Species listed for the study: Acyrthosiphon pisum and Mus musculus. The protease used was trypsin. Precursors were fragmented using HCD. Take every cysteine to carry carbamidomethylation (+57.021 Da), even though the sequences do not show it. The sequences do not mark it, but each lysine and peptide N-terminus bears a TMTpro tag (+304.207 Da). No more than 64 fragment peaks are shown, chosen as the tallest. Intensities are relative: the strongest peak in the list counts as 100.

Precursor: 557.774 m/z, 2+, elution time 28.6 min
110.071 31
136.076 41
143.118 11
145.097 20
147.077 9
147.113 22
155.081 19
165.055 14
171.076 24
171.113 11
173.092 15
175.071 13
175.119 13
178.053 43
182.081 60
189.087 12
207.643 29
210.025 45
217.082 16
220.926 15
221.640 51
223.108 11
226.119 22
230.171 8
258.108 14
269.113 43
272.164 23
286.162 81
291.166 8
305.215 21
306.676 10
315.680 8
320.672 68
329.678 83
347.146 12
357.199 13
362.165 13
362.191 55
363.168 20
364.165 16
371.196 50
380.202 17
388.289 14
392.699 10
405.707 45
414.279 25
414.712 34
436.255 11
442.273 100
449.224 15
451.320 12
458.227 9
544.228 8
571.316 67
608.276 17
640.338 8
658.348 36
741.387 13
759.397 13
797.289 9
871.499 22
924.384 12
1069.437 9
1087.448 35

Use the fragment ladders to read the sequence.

For precursor m/z 557.774 and charge 2+: neutral mass 1113.533 Da.

y series (read from the C-terminus; start 19.018, water plus a proton):
y1 182.081: +163.063 = Y
y2 269.113: +87.032 = S
y? 544.228: +275.115 = possibly F + Q
Remaining mass between the last y ion and MH+: 570.31 = possibly E + H, after taking off the terminal +304.21

Here is the b series, read from the N-terminus and starting from a proton (1.007):
b1 442.273: +441.266 = H with the terminal +304.21
b2 571.316: +129.043 = E
b3 658.348: +87.032 = S
b4 759.397: +101.049 = T
Difference between MH+ less water and the last b ion: 337.13 = residues left unassigned

From b 759.397, y 269.113 and the neutral mass: 87.04 = S

HESTSSY matches; calculated mass 1113.526 Da.

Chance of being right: 99%
Matched peaks: 442.273 is b1, 571.316 is b2, 182.081 is y1, 371.196 is b4-H2O++, 269.113 is y2, 136.076 is imm(Y), 658.348 is b3, 414.712 is b5-H2O++, 110.071 is imm(H), 414.279 is a1, 305.215 is intact tag, 380.202 is b4++, 759.397 is b4, 741.387 is b4-H2O, 458.227 is b6-H2O++, 640.338 is b3-H2O, 544.228 is y5